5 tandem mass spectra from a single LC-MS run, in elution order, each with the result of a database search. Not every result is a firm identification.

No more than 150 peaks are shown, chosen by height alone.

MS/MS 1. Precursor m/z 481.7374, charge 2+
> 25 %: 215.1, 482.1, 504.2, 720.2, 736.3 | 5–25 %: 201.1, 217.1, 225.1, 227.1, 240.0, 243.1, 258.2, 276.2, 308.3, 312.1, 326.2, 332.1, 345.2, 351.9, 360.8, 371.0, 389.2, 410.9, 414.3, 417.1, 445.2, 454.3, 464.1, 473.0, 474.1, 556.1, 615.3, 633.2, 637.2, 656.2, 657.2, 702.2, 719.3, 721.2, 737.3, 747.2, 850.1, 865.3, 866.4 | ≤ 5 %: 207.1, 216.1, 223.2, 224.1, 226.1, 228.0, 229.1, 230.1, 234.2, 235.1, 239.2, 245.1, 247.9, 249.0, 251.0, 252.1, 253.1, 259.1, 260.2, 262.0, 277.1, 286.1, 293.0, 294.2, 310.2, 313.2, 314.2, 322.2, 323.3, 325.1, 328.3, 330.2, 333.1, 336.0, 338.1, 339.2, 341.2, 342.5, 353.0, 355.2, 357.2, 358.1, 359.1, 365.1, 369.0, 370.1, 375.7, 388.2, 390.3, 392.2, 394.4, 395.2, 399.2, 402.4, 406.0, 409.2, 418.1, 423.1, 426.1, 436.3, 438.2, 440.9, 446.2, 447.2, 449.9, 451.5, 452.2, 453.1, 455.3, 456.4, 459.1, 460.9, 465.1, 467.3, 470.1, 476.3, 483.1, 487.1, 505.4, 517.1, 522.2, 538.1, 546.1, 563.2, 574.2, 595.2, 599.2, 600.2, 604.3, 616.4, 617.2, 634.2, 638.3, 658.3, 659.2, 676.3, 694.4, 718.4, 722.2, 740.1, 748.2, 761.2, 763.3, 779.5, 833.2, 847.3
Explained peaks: {"276.2": "y2 +EK", "389.2": "y3 +I", "504.2": "y4 +D", "633.2": "y5 +E", "720.2": "y6 +S", "360.8": "y6(2+)", "417.1": "y7(2+) +I", "243.1": "b2 +EI", "330.2": "b3 +S", "574.2": "b5 +ED", "615.3": "y5-H2O", "225.1": "b2-H2O", "312.1": "b3-H2O", "215.1": "a2", "473.0": "parent-H2O(2+)", "390.3": "y3 iso1", "505.4": "y4 iso1", "616.4": "y5-H2O iso1", "634.2": "y5 iso1", "721.2": "y6 iso1"}
Call: EISEDIEK (95%)
PTMs: none
Chemical formula: C40H67N9O18
Explained intensity: 29%
Taxon: Bacillus subtilis
Order not fixed by the main ion series: E7-K8

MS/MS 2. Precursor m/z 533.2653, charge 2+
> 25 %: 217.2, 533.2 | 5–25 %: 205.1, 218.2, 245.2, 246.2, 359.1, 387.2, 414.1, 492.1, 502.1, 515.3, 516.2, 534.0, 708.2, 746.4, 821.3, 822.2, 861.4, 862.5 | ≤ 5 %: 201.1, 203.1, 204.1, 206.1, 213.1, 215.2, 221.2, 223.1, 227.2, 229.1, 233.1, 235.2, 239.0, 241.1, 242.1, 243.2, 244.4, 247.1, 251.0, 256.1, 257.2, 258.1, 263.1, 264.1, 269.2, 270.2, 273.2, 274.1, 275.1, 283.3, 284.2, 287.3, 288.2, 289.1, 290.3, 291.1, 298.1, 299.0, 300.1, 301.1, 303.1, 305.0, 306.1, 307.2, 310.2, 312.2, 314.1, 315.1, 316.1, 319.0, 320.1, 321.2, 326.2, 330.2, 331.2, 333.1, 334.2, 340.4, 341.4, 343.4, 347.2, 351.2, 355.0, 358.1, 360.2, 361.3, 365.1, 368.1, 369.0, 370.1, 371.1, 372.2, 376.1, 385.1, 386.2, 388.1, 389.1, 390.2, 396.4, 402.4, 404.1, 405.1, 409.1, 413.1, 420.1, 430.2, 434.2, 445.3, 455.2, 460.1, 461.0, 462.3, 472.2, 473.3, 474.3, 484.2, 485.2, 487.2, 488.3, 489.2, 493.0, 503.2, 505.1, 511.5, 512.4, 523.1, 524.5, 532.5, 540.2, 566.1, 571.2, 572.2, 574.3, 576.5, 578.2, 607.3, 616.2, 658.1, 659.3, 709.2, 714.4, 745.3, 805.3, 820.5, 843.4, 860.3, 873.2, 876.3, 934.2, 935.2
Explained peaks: {"306.1": "y2 +MR", "492.1": "y3 +W", "607.3": "y4 +D", "708.2": "y5 +T", "821.3": "y6 +L", "934.2": "y7 +I", "245.2": "b2 +MI", "358.1": "b3 +L", "574.3": "b5 +TD", "217.2": "a2", "330.2": "a3", "493.0": "y3 iso1", "709.2": "y5 iso1", "822.2": "y6 iso1", "935.2": "y7 iso1"}
Call: MILTDWMR (85%)
PTMs: none
Chemical formula: C47H76N12O12S2
Explained intensity: 19%
Taxon: Bacillus subtilis
Order not fixed by the main ion series: M7-R8

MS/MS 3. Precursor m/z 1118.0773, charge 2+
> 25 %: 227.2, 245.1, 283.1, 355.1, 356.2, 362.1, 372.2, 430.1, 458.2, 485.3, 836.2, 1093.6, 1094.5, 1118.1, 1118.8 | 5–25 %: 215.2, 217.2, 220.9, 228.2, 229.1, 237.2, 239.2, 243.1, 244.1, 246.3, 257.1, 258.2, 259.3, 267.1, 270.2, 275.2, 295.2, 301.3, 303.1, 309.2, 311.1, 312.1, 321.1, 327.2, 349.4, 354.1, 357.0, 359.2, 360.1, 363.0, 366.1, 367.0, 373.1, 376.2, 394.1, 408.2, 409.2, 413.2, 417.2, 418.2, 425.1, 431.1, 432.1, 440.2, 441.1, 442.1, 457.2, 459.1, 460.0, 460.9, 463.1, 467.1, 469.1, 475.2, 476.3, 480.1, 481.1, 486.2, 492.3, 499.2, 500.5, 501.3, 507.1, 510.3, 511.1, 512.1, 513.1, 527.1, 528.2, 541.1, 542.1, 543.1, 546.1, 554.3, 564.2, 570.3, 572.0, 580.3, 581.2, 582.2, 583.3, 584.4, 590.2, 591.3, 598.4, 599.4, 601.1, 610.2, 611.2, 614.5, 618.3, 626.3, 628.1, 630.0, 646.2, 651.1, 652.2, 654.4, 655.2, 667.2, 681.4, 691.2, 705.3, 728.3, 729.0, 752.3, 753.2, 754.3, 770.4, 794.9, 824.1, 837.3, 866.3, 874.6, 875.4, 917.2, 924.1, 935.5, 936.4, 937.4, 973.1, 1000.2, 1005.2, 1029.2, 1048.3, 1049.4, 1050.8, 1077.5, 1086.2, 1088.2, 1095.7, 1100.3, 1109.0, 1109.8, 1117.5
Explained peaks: none made
Call: no peptide assigned

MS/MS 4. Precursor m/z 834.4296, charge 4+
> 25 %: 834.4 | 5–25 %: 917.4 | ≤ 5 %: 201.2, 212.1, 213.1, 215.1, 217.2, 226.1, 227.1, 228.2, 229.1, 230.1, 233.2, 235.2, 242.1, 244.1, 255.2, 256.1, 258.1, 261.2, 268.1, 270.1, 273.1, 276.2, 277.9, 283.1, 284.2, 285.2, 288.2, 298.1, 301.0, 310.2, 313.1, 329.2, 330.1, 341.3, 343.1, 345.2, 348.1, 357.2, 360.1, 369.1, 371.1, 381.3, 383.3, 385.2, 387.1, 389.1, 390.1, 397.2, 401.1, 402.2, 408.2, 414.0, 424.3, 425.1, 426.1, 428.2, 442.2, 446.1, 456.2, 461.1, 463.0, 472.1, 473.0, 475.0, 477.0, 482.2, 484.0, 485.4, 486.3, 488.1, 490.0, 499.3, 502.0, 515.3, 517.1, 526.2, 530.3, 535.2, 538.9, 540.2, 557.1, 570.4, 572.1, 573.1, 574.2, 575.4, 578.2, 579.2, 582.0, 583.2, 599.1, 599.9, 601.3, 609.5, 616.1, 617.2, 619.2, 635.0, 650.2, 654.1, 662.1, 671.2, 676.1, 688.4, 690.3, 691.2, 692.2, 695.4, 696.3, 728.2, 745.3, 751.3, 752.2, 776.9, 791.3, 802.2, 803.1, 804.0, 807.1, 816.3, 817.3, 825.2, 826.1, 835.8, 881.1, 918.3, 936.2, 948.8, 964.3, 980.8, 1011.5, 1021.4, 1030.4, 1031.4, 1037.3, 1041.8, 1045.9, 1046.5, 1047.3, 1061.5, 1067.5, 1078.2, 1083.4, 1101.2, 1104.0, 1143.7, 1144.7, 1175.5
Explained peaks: {"310.2": "y2 +YK", "473.0": "y3 +Y", "574.2": "y4 +T", "688.4": "y5 +N", "745.3": "y6 +G", "917.4": "y8 +DG", "1030.4": "y9 +I", "1045.9": "y18(2+)", "230.1": "b3 +AGT", "301.0": "b4 +A", "517.1": "b6 +TD", "728.2": "y6-NH3", "918.3": "y8 iso1", "1031.4": "y9 iso1"}
Call: AGTATDATIQSLLPHLEKDDILIDGGNTYYK as its M+1 isotope (90%)
PTMs: none
Chemical formula: C147H233N37O51
Explained intensity: 10%
Order not fixed by the main ion series: A1-T3, T5-D6, A7-L13, P14-L22, D24-G25, Y30-K31

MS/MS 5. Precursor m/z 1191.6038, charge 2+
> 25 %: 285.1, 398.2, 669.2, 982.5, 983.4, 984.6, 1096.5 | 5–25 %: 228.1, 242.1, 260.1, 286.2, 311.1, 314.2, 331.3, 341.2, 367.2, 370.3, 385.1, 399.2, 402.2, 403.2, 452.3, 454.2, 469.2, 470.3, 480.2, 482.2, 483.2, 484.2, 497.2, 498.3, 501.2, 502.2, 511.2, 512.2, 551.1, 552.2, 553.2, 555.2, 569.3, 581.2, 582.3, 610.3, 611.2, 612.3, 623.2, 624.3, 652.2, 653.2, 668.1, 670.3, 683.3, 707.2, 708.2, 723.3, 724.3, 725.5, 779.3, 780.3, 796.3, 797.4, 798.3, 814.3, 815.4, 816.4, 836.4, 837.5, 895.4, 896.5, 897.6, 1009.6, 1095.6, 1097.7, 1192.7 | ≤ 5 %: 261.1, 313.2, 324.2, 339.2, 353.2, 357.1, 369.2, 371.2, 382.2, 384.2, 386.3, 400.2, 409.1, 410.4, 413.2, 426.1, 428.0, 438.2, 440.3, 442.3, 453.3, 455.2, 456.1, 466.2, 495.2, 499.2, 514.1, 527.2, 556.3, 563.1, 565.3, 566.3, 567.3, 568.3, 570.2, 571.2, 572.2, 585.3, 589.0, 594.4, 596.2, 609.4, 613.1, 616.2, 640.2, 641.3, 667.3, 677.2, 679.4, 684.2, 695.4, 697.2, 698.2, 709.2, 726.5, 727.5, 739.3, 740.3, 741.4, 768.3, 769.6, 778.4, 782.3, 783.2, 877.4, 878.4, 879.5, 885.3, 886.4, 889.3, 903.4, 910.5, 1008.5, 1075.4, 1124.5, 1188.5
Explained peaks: none made
Call: unassigned

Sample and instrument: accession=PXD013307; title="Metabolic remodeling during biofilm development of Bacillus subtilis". Origin (species): Bacillus subtilis subsp. subtilis NCIB 3610 = ATCC 6051 = DSM 10. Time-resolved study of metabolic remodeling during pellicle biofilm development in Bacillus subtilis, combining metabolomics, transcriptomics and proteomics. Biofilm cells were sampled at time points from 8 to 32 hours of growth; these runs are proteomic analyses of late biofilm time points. The sample: strain: NCIB 3610; material: pellicle biofilm cells; time: 32 h. Proteolysis: trypsin. Fragmented using HCD. Low-resolution MS/MS; allow 0.5 m/z on fragment masses.